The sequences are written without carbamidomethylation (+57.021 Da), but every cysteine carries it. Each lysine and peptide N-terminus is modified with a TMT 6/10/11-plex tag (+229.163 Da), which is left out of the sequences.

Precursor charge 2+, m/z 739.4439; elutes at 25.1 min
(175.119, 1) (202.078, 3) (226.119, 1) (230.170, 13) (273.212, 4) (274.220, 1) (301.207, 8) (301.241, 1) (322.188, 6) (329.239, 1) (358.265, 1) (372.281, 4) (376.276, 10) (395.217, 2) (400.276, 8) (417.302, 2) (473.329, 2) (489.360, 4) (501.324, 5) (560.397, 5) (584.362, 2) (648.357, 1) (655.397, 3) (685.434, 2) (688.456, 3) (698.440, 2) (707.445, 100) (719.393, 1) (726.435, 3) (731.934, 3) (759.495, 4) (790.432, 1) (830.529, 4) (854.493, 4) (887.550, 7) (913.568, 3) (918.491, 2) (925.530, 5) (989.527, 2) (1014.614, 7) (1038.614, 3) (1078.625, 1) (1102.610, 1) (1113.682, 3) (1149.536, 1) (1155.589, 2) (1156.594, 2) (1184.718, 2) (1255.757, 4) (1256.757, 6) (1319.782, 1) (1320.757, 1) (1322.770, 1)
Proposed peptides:
#1 AVTM[+15.9949]AAQAIK, probability 0.99
Elemental formula: C59[13C]8H118N14[15N]2O18S
Backbone bonds with an ion: 9 of 9
Residues whose order the peaks leave open: none
Fragment annotation: 376.28 = y1+, 489.36 = y2+, 560.40 = y3+, 688.46 = y4+, 759.50 = y5+, 830.53 = y6+, 301.21 = b1+, 400.28 = b2+, 501.32 = b3+, 648.36 = b4+, 719.39 = b5+, 790.43 = b6+, 918.49 = b7+, 989.53 = b8+, 1102.61 = b9+, 358.27 = y1-H2O+, 913.57 = y7-CH4SO+, 1014.61 = y8-CH4SO+, 1113.68 = y9-CH4SO+, 584.36 = b4-CH4SO+, 655.40 = b5-CH4SO+, 726.44 = b6-CH4SO+, 854.49 = b7-CH4SO+, 925.53 = b8-CH4SO+, 1038.61 = b9-CH4SO+, 273.21 = a1+, 372.28 = a2+, 473.33 = a3+, 707.45 = precursor-CH4SO++, 230.17 = tag ion

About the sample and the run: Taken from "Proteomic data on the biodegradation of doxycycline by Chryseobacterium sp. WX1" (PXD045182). The sample comes from Chryseobacterium sp. P567. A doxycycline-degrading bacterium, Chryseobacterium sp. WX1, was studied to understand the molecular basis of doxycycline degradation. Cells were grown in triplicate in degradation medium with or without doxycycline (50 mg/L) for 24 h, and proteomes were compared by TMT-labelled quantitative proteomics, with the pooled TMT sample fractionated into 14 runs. Recorded for this sample: strain: WX1; material: cells; time: 24 h; medium: doxycycline degradation medium. The digest was prepared with trypsin. Acquisition: HCD on Orbitrap Exploris 480.